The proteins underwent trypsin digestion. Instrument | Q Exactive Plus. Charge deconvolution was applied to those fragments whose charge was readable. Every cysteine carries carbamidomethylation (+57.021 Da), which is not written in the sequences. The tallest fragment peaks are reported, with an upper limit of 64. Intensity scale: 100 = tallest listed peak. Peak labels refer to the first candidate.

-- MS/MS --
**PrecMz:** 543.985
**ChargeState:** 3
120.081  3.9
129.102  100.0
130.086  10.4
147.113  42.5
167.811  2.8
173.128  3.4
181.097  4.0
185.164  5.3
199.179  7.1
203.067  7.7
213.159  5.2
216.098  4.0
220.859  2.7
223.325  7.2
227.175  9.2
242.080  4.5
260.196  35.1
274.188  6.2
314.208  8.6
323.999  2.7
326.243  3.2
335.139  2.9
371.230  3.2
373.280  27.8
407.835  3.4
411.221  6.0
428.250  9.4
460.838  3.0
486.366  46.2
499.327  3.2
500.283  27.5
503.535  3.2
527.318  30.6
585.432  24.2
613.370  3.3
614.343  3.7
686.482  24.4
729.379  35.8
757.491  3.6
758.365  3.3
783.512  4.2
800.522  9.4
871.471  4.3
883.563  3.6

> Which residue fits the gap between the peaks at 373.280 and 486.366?
The interval measures 113.086 and matches leucine or isoleucine (L/I), residue mass 113.084.

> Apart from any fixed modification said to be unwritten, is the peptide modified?
No, none to report.

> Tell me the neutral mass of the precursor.
The neutral mass is 1628.933 Da, from (m/z − 1.00728) × 3.

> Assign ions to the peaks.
{"y1 +K": 147.113, "y2 +L": 260.196, "y3 +I": 373.280, "y4 +I": 486.366, "y5 +V": 585.432, "y6 +T": 686.482, "y7 +N": 800.522, "b3 +KIE": 371.230, "b4 +G": 428.250, "b5 +V": 527.318, "b6 +S": 614.343, "b7 +D": 729.379, "y1-H2O": 129.102, "y1-NH3": 130.086, "y8-H2O": 883.563, "y9-NH3^2+": 500.283, "b4-NH3": 411.221, "a5": 499.327, "internal VI-CO": 185.164, "internal II-CO": 199.179, "internal SD": 203.067, "internal VI": 213.159, "internal TN": 216.098, "internal II": 227.175, "internal TVI": 314.208, "internal VII": 326.243}

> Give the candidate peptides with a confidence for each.
KIEGVSDTNTVIILK, probability 99%

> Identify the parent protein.
Putative transcriptional regulator, AsnC family (NVIE_016470, A0A060HH57), residues 136 to 150.

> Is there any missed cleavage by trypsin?
1 in total, after K1.